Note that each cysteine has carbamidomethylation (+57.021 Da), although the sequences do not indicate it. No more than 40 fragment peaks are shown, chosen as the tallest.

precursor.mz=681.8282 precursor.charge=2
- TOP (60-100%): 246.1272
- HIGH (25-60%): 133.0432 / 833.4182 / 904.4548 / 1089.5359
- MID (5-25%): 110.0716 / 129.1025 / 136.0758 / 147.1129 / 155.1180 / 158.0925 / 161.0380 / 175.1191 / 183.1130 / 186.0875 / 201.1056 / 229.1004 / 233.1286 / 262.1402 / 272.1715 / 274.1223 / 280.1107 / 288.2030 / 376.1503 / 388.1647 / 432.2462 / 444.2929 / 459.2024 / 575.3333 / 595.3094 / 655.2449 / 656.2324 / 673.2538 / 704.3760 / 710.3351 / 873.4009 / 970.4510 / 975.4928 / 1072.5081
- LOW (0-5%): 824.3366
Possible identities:
#1 CLNAAEEMGVIR (0.99)
Theoretical neutral mass: 1361.6432 Da | Explained intensity: 68% | Backbone bonds with an ion: 9 of 11 | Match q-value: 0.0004 | Neutral mass: 1361.642 Da
Assignments:
y1 175.1191
y2 288.2030
y4 444.2929
y5 575.3333
y6 704.3760
y7 833.4182
y8 904.4548
y9 975.4928
y10 1089.5359
b2 274.1223
b3 388.1647
b4 459.2024
y1-NH3 158.0925
y10-NH3 1072.5081
a1 133.0432
a2 246.1272
int NA 186.0875

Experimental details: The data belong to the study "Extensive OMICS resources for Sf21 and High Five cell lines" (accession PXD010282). Species in the dataset: Spodoptera frugiperda and Trichoplusia ni. Experimental condition: strain: Sf21; material: cells; extract: tryptic peptides, high pH reversed-phase prefractionated; method: MaxQuant Andromeda peak list, HCD FTMS. The digest was prepared with trypsin. Peaks come from MaxQuant's processed lists, in which most multiply charged fragments are given as 1+.